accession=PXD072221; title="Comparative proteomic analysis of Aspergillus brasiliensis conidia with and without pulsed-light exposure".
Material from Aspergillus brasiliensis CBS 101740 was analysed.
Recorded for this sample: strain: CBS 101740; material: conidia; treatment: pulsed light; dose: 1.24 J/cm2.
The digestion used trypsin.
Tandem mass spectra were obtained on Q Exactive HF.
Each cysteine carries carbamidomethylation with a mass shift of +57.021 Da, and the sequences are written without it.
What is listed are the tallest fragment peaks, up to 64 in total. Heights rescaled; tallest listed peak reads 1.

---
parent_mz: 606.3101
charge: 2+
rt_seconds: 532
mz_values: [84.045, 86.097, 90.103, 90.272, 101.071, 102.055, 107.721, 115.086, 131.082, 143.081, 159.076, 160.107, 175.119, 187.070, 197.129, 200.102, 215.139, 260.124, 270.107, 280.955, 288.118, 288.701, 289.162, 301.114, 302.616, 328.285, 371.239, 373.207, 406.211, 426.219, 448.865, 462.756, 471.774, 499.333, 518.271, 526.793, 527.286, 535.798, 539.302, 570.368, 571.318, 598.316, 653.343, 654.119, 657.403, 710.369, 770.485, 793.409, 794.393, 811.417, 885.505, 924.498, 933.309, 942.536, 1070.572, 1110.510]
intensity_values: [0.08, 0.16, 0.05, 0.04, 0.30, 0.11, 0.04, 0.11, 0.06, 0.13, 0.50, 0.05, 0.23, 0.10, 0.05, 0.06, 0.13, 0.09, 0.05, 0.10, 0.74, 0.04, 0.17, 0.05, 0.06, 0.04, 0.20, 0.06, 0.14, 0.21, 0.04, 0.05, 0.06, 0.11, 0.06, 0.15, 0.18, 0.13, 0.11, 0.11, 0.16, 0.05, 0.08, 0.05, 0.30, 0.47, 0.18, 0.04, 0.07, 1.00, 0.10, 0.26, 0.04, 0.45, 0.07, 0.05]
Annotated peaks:
- imm. E-H2O, 84.05
- imm. L/I, 86.10
- imm. E, 102.06
- a2, 131.08
- b2, 159.08
- y1, 175.12
- GE internal, 187.07
- IT-H2O internal, 197.13
- IT internal, 215.14
- a3, 260.12
- b3-H2O, 270.11
- b3, 288.12
- y2, 289.16
- y7++, 406.21
- y3, 426.22
- y8++, 462.76
- y9-H2O++, 518.27
- y4, 539.30
- y5, 653.34
- y6, 710.37
- y7-H2O, 793.41
- y7-NH3, 794.39
- y7, 811.42
- y8, 924.50
Interpretation: TGEITGNIHNR [99%]
PTMs: none; Chemical formula: C49H82N18O18; Theoretical neutral mass: 1210.6054 Da; Error: +0.2 ppm; Cleavages seen: 9 of 10; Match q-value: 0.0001; Protein: DUF676 domain-containing protein (ASPBRDRAFT_171236, A0A1L9URE2); Protein positions: 286-296; Residues whose order the peaks leave open: T1-G2
Likely interfering peptide: AAQGDLSAKPVR [z=2] - b2 143.08, y3 371.24, y4 499.33, y5 570.37, y6 657.40, y7 770.49, y9 942.54